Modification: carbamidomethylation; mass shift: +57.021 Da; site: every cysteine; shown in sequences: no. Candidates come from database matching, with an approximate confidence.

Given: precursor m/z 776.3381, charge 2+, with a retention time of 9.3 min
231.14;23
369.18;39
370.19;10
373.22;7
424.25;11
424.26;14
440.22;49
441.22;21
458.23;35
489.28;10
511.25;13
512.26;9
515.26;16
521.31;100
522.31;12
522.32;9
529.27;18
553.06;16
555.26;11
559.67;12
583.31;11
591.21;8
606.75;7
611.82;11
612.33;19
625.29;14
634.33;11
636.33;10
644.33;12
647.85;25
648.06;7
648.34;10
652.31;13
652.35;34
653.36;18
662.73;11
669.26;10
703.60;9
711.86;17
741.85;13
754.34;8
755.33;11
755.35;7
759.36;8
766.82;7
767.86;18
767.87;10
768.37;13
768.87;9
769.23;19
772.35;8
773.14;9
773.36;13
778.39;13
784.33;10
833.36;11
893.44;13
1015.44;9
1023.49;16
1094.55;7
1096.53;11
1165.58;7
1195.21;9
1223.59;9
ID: EEAGAANEQMPYNK [confident, 99%]
Modifications: none
Bonds covered: 9 of 13
Fragment ions: 521.31 is y4, 440.22 is b5-H2O, 369.18 is b4-H2O, 458.23 is b5, 652.35 is y5, 231.14 is a2, 653.36 is y5 isotope, 529.27 is b6, 711.86 is y13++, 1023.49 is y8, 625.29 is b7-H2O, 424.26 is y3, 511.25 is b6-H2O, 522.31 is y4 isotope, 611.82 is y11++, 634.33 is y5-H2O, 755.33 is b8-NH3, 583.31 is y10++, 370.19 is b4-H2O isotope, 772.35 is b8, 754.34 is b8-H2O, 1165.58 is y10, 1094.55 is y9

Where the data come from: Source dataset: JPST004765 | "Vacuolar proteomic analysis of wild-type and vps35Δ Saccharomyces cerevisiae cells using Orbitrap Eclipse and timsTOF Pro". Source species: Saccharomyces cerevisiae. Experimental condition: strain: BY4741; material: isolated vacuoles; genotype: vps35 deletion; time: stationary phase. The sample was digested using trypsin. Fragment masses are of low resolution, good to about 0.5 m/z.